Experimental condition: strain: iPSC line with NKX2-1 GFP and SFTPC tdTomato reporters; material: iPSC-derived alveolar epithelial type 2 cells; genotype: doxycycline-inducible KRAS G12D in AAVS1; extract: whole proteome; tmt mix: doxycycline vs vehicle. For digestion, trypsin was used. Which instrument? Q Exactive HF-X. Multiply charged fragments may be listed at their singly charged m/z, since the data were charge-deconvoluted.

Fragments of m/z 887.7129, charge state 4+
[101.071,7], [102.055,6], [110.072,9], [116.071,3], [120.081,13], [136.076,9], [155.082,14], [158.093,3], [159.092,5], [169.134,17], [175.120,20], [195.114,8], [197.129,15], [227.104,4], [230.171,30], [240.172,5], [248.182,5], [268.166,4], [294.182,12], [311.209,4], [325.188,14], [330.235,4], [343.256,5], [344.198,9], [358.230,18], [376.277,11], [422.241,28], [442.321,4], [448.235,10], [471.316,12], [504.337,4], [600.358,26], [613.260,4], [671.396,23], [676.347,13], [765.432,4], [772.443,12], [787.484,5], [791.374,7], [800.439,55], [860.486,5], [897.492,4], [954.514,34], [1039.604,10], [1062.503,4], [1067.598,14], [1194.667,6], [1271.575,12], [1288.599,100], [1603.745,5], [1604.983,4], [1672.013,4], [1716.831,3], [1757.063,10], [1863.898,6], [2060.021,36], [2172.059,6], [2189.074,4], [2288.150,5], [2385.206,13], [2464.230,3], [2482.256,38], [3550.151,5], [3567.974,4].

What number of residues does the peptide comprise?
Residues: 30.

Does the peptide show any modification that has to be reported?
Yep: a TMT 6/10/11-plex tag on the N-terminus.

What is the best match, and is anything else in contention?
[TMT6plex]-QLEAEPGLPPVQPVFITVDPERDDVEAMAR (prob. 99%)

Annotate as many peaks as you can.
101.071: Q immonium; 102.055: E immonium; 120.081: F immonium; 155.082: int PG; 158.093: y1-17; 169.134: int PV-28; 175.120: y1; 195.114: int PP; 197.129: int PV; 227.104: int EP; 230.171: cleaved tag; 268.166: int PGL; 294.182: int PPV; 325.188: int PVQ; 330.235: a1; 344.198: int PVF; 358.230: b1; 422.241: int PPVQ; 448.235: y4; 471.316: b2; 600.358: b3; 613.260: int PERDD; 671.396: b4; 676.347: y6; 772.443: a5; 791.374: y7; 800.439: b5; 897.492: b6; 954.514: b7; 1039.604: a8; 1062.503: y9; 1067.598: b8; 1271.575: y11-17; 1288.599: y11; 1603.745: y14; 1716.831: y15; 1863.898: y16; 2060.021: y18; 2464.230: y22-17